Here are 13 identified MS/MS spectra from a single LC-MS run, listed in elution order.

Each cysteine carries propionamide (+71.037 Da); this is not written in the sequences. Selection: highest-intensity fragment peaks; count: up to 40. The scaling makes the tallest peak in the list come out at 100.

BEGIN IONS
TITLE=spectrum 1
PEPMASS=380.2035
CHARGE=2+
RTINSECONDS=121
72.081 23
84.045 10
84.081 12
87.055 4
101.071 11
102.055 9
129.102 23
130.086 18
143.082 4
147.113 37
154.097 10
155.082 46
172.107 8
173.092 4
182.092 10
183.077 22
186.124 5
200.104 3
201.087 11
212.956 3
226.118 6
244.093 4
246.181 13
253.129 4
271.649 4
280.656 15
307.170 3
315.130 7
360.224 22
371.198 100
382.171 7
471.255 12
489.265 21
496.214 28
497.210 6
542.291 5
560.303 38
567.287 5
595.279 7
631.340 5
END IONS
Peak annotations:
371.198 → prec-H2O++
560.303 → y5
147.113 → y1
496.214 → b5-H2O
129.102 → y1-H2O
72.081 → imm. V
360.224 → y3
183.077 → b2-NH3
489.265 → y4
130.086 → y1-NH3
280.656 → y5++
246.181 → y2
84.081 → imm. K-NH3
471.255 → y4-H2O
201.087 → int. AE
101.071 → a1
84.045 → imm. E-H2O
182.092 → b2-H2O
102.055 → imm. E
172.107 → a2
315.130 → int. AEN
595.279 → b6-H2O
382.171 → b4-H2O
631.340 → y6
542.291 → y5-H2O
244.093 → int. EN
271.649 → y5-H2O++
173.092 → int. AE-CO
143.082 → int. AA
253.129 → b3-H2O
87.055 → imm. N
200.104 → b2
307.170 → y6-H2O++
Match: QAAENVK
Probability correct: 0.99
Share of listed intensity explained: 86%
Backbone bonds with an ion: 6 of 6

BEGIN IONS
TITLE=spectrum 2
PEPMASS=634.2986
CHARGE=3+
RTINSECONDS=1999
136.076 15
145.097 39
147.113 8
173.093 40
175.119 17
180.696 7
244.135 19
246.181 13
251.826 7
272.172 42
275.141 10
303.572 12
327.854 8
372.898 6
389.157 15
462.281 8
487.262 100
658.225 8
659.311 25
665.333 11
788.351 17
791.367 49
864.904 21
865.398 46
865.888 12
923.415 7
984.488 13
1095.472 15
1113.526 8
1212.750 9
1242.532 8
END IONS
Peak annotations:
487.262 → y5
791.367 → y16++
173.093 → b2
145.097 → a2
659.311 → y7
864.904 → y17++
244.135 → y5++
175.119 → y1
788.351 → y8
984.488 → b10
1113.526 → b11
Match: TAFPRPGGAEEEGDPSGAR
Probability correct: 0.90
Share of listed intensity explained: 57%
Backbone bonds with an ion: 7 of 18
Protein's organism: Bos taurus

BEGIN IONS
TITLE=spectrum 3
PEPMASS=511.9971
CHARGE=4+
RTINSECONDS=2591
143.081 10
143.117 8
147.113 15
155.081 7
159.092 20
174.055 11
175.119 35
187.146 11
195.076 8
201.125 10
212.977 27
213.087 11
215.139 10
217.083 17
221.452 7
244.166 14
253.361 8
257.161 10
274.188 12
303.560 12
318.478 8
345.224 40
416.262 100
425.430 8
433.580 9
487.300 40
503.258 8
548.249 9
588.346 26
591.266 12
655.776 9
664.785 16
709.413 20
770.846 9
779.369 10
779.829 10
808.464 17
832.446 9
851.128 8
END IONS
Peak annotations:
416.262 → y4
345.224 → y3
487.300 → y5
175.119 → y1
588.346 → y6
159.092 → imm. W
217.083 → b2
664.785 → b11++
274.188 → y2
591.266 → b16+++
779.829 → b13++
257.161 → y2-NH3
201.125 → int. LS
779.369 → b7-H2O
143.081 → int. AA
Match: ESHKDLSWESEETAAAVR
Probability correct: 0.90
Share of listed intensity explained: 59%
Backbone bonds with an ion: 8 of 17
Protein's organism: Bos taurus

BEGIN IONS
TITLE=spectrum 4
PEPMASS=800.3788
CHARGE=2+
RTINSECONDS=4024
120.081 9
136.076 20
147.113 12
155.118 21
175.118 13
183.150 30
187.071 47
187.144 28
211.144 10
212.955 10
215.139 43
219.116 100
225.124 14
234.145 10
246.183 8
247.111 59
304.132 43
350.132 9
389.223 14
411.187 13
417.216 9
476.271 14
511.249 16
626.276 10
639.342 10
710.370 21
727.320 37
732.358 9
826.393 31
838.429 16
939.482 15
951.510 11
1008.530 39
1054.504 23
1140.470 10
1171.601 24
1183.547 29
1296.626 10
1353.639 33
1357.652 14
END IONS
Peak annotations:
219.116 → a2
247.111 → b2
304.132 → b3
727.320 → y6
1353.639 → y12
826.393 → y7
1183.547 → y10
1054.504 → y9
136.076 → imm. Y
511.249 → y4
939.482 → y8
389.223 → a4
147.113 → y1
626.276 → y5
234.145 → y2
1296.626 → y11
417.216 → b4
Match: M[Oxidation]VGLEDLVTDNYSK
Probability correct: 0.99
Share of listed intensity explained: 53%
Backbone bonds with an ion: 11 of 13
Protein's organism: Bos taurus
Apparently also in the isolation window: ELGEYGLQAYTEVK, charge 2, m/z 800.40; its peaks: y2 246.183, y4 476.271, y6 710.370, y7 838.429, y8 951.510, y9 1008.530, y10 1171.601

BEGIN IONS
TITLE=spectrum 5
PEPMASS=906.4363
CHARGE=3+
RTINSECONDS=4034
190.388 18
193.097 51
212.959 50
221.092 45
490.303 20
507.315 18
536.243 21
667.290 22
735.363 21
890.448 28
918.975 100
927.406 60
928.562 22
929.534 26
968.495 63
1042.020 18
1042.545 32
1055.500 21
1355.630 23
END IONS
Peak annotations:
918.975 → y16++
968.495 → y17++
927.406 → y7
193.097 → a2
221.092 → b2
890.448 → y15++
1355.630 → y11
1055.500 → y8
1042.020 → y18++
Match: GYENGNFVGPTIISNVKPNMTCYK
Probability correct: 0.90
Share of listed intensity explained: 62%
Backbone bonds with an ion: 8 of 23
Protein's organism: Bos taurus

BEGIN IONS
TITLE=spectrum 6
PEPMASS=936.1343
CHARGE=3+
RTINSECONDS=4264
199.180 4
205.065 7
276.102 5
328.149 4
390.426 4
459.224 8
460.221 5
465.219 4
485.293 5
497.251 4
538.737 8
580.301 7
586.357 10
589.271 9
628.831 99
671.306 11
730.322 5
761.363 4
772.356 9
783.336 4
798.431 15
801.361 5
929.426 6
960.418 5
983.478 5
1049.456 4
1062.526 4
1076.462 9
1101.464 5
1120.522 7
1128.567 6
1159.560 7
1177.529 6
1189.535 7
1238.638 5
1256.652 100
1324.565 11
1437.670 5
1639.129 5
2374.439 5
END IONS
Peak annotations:
1256.652 → y11
628.831 → y11++
798.431 → y7
1324.565 → b13
671.306 → int. PPTYPD
586.357 → y5
459.224 → int. PPTY
580.301 → y10++
1120.522 → b11
205.065 → int. GM[Oxidation]
1177.529 → b12
1437.670 → b14
276.102 → int. AGM[Oxidation]
960.418 → b9-H2O
1238.638 → y11-H2O
1062.526 → y9
328.149 → int. TPE
Match: FTPETTSDVAAGM[Oxidation]LIPPTYPDTPIQK
Probability correct: 0.90
Share of listed intensity explained: 71%
Backbone bonds with an ion: 9 of 25
Protein's organism: Bos taurus

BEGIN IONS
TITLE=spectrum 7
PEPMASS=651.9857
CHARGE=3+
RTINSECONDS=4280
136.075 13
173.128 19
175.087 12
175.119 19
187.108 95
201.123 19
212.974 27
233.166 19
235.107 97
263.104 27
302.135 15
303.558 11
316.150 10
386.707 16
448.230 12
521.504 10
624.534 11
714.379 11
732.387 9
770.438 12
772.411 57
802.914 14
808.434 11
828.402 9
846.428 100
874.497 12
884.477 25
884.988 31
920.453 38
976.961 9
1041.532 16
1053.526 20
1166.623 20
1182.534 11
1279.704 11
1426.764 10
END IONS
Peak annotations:
846.428 → y14++
235.107 → a2
772.411 → y6
263.104 → b2
175.119 → y1
173.128 → int. LS-CO
201.123 → int. LS
386.707 → y6++
802.914 → y13++
136.075 → imm. Y
448.230 → y3
1182.534 → b10
316.150 → int. LSD
Match: DFSTYRPLSDPNIWSR
Probability correct: 0.90
Share of listed intensity explained: 48%
Backbone bonds with an ion: 5 of 15
Protein's organism: Bos taurus

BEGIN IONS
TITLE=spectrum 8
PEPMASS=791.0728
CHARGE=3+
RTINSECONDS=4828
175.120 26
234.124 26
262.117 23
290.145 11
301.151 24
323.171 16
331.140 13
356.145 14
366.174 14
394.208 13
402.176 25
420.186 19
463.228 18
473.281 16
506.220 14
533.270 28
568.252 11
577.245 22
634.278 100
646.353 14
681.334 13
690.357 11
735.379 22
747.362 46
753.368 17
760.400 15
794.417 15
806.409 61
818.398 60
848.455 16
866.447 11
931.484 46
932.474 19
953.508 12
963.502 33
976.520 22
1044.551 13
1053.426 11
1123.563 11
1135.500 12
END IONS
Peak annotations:
634.278 → y6
806.409 → y15++
818.398 → y8
931.484 → y9
747.362 → y7
533.270 → b5
175.120 → y1
234.124 → a2
402.176 → b4-H2O
262.117 → b2
976.520 → y18++
420.186 → b4
323.171 → int. PPQ
760.400 → b7
646.353 → b6
506.220 → y4
681.334 → int. PPQACI
394.208 → int. PPQA
331.140 → b3-H2O
290.145 → y2
568.252 → int. PPQAC
Match: NFSAIINPPQACILAIGASEDR
Probability correct: 0.99
Share of listed intensity explained: 66%
Backbone bonds with an ion: 12 of 21
Protein's organism: Bos taurus

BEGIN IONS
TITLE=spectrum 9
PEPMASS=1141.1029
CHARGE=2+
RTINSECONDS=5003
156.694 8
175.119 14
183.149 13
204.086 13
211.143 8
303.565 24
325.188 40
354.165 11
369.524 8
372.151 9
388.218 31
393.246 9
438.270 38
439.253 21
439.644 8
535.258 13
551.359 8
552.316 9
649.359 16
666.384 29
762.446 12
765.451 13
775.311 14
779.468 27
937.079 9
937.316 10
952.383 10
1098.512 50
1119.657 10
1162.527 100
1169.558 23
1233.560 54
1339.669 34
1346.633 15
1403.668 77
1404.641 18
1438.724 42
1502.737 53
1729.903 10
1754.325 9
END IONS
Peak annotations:
1162.527 → y10
1403.668 → y13
1233.560 → y11
1502.737 → y14
325.188 → int. PIN
438.270 → int. LPIN
1339.669 → y13-CH4SO
388.218 → y4
666.384 → b6
779.468 → b7
1169.558 → y11-CH4SO
439.253 → b4
649.359 → b6-NH3
1346.633 → y12
775.311 → int. PLCENM[Oxidation]
183.149 → int. LP-CO
535.258 → y5
762.446 → b7-NH3
1729.903 → b16-NH3
952.383 → y8
211.143 → int. LP
Match: LDLPINIVGLAPLCENM[Oxidation]PSGK
Probability correct: 0.99
Share of listed intensity explained: 69%
Backbone bonds with an ion: 10 of 20
Protein's organism: Bos taurus

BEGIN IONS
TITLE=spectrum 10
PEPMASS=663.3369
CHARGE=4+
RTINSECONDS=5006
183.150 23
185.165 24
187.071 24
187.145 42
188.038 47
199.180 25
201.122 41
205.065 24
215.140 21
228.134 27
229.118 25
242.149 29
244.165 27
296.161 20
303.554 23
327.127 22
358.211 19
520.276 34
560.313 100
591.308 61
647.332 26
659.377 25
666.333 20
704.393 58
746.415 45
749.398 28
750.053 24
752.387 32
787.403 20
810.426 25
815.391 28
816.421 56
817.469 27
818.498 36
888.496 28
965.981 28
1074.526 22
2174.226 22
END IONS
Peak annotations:
591.308 → y5
704.393 → y6
520.276 → y4
752.387 → y14++
749.398 → y21+++
817.469 → y7
205.065 → b2
296.161 → y5++
Match: GM[Oxidation]SISDLADKLSADDLNALIAHAHR
Probability correct: 0.90
Share of listed intensity explained: 23%
Backbone bonds with an ion: 7 of 24
Protein's organism: Bos taurus

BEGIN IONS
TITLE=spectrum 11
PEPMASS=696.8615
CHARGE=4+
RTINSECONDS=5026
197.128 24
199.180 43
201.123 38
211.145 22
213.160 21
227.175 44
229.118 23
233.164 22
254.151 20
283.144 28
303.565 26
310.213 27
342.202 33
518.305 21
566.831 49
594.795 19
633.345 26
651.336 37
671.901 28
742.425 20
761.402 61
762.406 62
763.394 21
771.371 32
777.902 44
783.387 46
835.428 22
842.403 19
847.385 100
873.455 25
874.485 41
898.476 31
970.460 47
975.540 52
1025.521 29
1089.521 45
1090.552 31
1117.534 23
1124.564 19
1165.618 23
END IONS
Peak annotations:
847.385 → y7
970.460 → b10
783.387 → y7-CH4SO
1089.521 → y9
777.902 → y14++
651.336 → y11++
342.202 → b3
771.371 → b8
1025.521 → y9-CH4SO
310.213 → int. PVI
1117.534 → b11
213.160 → b2
254.151 → int. GPV
842.403 → b9
594.795 → y10++
Match: LVEM[Oxidation]GPAGAQFLGPVIVEIPHFGSM[Oxidation]R
Probability correct: 0.90
Share of listed intensity explained: 40%
Backbone bonds with an ion: 11 of 25
Protein's organism: Bos taurus

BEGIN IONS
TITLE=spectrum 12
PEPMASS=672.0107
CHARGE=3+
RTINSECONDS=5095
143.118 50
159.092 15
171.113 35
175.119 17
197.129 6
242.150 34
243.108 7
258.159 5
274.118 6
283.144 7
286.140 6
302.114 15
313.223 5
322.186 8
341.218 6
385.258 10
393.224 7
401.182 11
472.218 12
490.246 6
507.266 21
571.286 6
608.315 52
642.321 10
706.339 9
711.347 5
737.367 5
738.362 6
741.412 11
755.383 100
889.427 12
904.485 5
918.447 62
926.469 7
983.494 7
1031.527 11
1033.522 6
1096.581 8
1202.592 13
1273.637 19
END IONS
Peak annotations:
755.383 → y6
918.447 → y7
608.315 → y5
143.118 → a2
171.113 → b2
242.150 → b3
507.266 → y4
1273.637 → y11
175.119 → y1
302.114 → int. DW
159.092 → imm. W
1202.592 → y10
472.218 → int. AVDW
401.182 → int. VDW
1031.527 → y8
642.321 → b6
1096.581 → b11
322.186 → y2
393.224 → y3
243.108 → int. AGN
983.494 → b10
738.362 → y6-NH3
490.246 → y4-NH3
274.118 → int. DW-CO
341.218 → b4
286.140 → int. AVD
737.367 → y6-H2O
313.223 → a4
Match: GIAVDWVAGNLYFTNAFR
Probability correct: 0.99
Share of listed intensity explained: 86%
Backbone bonds with an ion: 14 of 17
Protein's organism: Bos taurus

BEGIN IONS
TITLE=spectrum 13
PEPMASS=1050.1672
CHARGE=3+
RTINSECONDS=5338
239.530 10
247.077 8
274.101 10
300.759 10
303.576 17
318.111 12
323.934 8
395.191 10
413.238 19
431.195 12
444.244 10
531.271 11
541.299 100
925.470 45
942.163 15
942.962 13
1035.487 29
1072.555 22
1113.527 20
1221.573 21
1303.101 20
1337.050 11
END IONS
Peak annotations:
541.299 → y5
925.470 → y8
1035.487 → y18++
1072.555 → y9
1221.573 → y22++
1113.527 → y20++
1303.101 → y23++
413.238 → b4
431.195 → int. LGEM
318.111 → int. GEM
395.191 → int. PPAE
274.101 → int. SEG
444.244 → y4
Match: ALIDMYSEGVADLGEMIMHFPLCPPAEK
Probability correct: 0.90
Share of listed intensity explained: 76%
Backbone bonds with an ion: 9 of 27
Protein's organism: Bos taurus

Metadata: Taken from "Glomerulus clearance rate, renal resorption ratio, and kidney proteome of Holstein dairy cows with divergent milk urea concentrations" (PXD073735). Species of origin: Bos taurus. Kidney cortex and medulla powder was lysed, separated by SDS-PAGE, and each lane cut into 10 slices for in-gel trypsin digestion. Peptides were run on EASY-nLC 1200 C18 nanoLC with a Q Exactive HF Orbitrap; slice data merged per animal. Sample details: strain: German Holstein; material: kidney cortex and medulla; medium: total mixed ration, 15% crude protein. The digesting enzyme was trypsin. Instrument for these spectra: Q Exactive HF.